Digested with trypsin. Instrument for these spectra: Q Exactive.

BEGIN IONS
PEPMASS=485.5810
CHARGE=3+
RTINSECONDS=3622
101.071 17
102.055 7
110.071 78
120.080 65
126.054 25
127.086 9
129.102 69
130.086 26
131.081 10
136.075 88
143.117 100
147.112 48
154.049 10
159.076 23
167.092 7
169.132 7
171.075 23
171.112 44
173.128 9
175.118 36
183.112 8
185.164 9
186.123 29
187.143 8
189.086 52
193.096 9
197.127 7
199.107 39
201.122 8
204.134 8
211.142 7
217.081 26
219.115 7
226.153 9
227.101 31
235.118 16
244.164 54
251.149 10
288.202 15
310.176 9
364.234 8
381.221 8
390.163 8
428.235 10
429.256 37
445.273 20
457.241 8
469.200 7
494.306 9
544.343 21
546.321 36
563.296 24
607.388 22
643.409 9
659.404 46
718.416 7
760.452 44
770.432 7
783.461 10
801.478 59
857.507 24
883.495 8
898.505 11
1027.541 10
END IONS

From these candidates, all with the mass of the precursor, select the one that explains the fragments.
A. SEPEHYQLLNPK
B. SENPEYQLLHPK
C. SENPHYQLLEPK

Select B (SENPEYQLLHPK). Matching the b and y ions to the spectrum gives 3 for A, 8 for B and 4 for C.

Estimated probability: 0.99
Identified fragments: {"immonium Y": 136.075, "immonium H": 110.071, "y1-H2O": 129.102, "y2": 244.164, "a2": 189.086, "y1": 147.112, "b2": 217.081, "y1-NH3": 130.086, "y5": 607.388, "immonium Q": 101.071, "y7": 898.505, "y8": 1027.541, "y4": 494.306, "y2-H2O": 226.153, "internal PEY": 390.163, "y3": 381.221, "internal LLH": 364.234, "immonium E": 102.055, "y6-NH3": 718.416}